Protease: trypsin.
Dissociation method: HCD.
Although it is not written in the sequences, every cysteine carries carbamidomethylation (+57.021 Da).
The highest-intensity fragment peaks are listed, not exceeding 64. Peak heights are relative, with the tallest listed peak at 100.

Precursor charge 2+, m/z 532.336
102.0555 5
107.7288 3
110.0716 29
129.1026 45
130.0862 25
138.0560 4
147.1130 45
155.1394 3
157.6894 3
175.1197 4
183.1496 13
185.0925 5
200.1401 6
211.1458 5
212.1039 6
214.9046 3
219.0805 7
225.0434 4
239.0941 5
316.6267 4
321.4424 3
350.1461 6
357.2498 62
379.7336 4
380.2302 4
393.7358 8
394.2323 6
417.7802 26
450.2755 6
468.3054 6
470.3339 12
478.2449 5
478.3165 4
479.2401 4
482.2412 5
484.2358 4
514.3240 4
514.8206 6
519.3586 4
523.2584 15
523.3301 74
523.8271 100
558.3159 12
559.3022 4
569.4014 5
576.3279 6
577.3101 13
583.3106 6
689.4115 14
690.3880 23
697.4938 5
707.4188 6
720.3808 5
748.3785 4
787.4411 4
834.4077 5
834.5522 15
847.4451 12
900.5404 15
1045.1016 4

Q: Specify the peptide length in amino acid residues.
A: The peptide has 9 residues.

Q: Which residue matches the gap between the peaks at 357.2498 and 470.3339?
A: The peaks are 113.0841 apart, matching leucine or isoleucine (L/I) with residue mass 113.0841.

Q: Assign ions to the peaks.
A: y1 147.1130, y3 357.2498, y4 470.3339, y5 569.4014, y6 697.4938, y7 834.5522, y7^2+ 417.7802, y8^2+ 468.3054, b6 707.4188, y1-H2O 129.1026, y1-NH3 130.0862, b2-H2O 212.1039, b3-NH3 350.1461, b4-NH3 478.2449, b5-H2O 576.3279, b5-NH3 577.3101, b6-H2O 689.4115, b6-NH3 690.3880, b7-NH3 787.4411, b7-H2O^2+ 393.7358, b8-H2O^2+ 450.2755, parent-H2O^2+ 523.3301, parent-NH3^2+ 523.8271, internal-IP-CO 183.1496, internal-IP 211.1458, internal-HKVI 478.3165, immonium H 110.0716

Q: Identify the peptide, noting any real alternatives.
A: QTHKVIPLK
Probability correct: 0.99

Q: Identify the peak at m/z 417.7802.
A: Ion y7^2+ is the peak at m/z 417.7802: the last 7 residues (HKVIPLK), charge 2+.

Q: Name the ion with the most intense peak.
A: That peak, m/z 523.8271, is parent-NH3^2+: the whole peptide after loss of ammonia.

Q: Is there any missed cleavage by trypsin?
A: No cut occurred after K4, so the count is 1.